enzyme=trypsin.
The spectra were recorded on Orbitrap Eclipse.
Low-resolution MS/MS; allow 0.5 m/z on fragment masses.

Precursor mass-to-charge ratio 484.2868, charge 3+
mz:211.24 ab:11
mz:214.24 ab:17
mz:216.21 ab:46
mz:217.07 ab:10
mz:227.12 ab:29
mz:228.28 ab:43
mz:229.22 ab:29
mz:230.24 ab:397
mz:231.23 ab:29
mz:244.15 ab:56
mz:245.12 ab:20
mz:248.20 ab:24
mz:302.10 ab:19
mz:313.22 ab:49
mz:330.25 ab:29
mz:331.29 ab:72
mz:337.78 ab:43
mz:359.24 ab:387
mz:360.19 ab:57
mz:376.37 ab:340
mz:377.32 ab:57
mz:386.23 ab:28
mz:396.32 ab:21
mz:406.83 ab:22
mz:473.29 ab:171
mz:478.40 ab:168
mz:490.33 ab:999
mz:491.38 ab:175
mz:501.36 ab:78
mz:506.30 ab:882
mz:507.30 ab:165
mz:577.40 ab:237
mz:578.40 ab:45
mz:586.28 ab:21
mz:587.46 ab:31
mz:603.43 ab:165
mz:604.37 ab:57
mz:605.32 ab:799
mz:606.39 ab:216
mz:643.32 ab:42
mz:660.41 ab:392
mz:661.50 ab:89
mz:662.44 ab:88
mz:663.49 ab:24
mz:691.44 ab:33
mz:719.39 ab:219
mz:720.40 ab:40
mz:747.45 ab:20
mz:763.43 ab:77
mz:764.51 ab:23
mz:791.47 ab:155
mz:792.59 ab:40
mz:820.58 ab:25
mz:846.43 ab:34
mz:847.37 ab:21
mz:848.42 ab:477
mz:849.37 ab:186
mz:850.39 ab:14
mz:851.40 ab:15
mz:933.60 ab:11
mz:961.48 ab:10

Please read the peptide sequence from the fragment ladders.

In neutral form, the 3+ precursor at m/z 484.2868 has a mass of 1449.839 Da.

The y-ion series, read from the C-terminus, with a start of 19.018 (water plus a proton):
y1 376.37: +357.35 = K(+229.16)
y2 490.33: +113.96 = N
y3 603.43: +113.10 = L/I
y4 660.41: +56.98 = G
y5 846.43: +186.02 = W
What remains between the final y ion and the whole peptide (MH+)? 604.42 = a gap (residues unknown)

The b-ion series, read from the N-terminus, with a start of 1.007 (one proton):
b1 359.24: +358.23 = E with the terminal +229.16
b2 506.30: +147.06 = F
b3 605.32: +99.02 = V
b4 791.47: +186.15 = W
b5 848.42: +56.95 = G
b6 961.48: +113.06 = L/I
Last b ion to whole peptide (MH+, less water): 471.36 = a gap consistent with K(+229.16) + N

[TMT6plex]-EFVWGLNK[TMT6plex] matches; calculated mass 1449.839 Da. These steps cannot tell L from I.

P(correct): 99%
Annotation: 359.24 b1; 360.19 b1 isotope; 376.37 y1; 377.32 y1 isotope; 396.32 b4++; 473.29 y6++ or y2-NH3; 490.33 y2; 491.38 y2 isotope; 506.30 b2; 507.30 b2 isotope; 577.40 a3; 603.43 y3; 604.37 y3 isotope; 605.32 b3; 606.39 b3 isotope; 660.41 y4; 661.50 y4 isotope; 791.47 b4; 792.59 b4 isotope; 846.43 y5; 847.37 y5 isotope; 848.42 b5; 849.37 b5 isotope; 961.48 b6